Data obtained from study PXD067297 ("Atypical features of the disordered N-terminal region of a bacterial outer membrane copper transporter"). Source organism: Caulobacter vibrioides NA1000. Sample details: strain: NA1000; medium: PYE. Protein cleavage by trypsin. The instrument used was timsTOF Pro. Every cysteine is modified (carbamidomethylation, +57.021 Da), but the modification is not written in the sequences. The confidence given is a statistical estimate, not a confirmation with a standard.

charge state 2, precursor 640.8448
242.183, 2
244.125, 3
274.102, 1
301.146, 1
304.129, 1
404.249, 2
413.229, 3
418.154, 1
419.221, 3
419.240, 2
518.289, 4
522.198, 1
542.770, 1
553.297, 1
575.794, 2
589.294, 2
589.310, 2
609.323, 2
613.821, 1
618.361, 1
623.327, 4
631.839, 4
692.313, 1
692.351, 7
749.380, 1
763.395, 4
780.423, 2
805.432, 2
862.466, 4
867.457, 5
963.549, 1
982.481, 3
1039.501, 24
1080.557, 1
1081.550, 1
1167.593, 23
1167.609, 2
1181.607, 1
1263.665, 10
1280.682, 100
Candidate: LKGDSYVVTGNK
Certainty: 0.99
Molecular formula: C56H93N15O19; Monoisotopic mass: 1279.6772 Da; Bond coverage: 7 of 11; Source protein: Acyl-CoA dehydrogenase (CCNA_03184, A0A0H3CAZ0); Taxon: Caulobacter vibrioides; Cleavage: one end was not made by the enzyme; Residues whose order the peaks leave open: Y6-V7, T9-K12
Peak assignments: b2 at 242.183 | y2-NH3 at 244.125 | y3-NH3 at 301.146 | y4 at 419.221 | y5 at 518.289 | y11-NH3++ at 575.794 | p-H2O++ at 631.839 | b7 at 763.395 | y7 at 780.423 | b8 at 862.466 | y8 at 867.457 | y9 at 982.481 | y10 at 1039.501 | y11 at 1167.593 | p at 1280.682